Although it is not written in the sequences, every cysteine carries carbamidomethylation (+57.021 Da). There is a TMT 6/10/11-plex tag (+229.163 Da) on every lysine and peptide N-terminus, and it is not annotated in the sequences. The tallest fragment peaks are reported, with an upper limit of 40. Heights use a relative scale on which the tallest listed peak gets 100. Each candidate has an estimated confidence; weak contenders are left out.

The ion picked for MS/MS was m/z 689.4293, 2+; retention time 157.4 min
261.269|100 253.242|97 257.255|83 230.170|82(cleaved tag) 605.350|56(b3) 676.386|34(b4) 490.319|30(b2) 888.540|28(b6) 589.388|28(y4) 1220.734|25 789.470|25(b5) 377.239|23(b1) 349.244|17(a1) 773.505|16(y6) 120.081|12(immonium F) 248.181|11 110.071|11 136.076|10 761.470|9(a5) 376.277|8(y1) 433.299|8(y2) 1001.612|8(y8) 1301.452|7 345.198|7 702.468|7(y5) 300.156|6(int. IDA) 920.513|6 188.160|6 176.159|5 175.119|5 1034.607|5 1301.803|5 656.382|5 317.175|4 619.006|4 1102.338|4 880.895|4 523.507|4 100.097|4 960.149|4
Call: FIDAIVGGK
Reliability: 0.99
Not ruled out: none
Modified residues: only the fixed ones
Molecular formula: C59[13C]8H110N12[15N]2O16
Precursor mass error: +0.5 ppm
Bond coverage: 8 of 8
Protein's organism: Mytilus galloprovincialis
Neutral mass: 1376.844 Da
Residues the ladder does not order: none

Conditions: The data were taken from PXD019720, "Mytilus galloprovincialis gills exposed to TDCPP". The material is from Mytilus galloprovincialis. Experimental condition: run type: fraction series; material: gills; mixed conditions: control, solvent control (acetone) and TDCPP 10 µg/L at 7 and 28 days; extract: high pH reversed-phase peptide fraction; fraction: fraction 7. Digest: trypsin. Instrument for these spectra: LTQ Orbitrap Elite.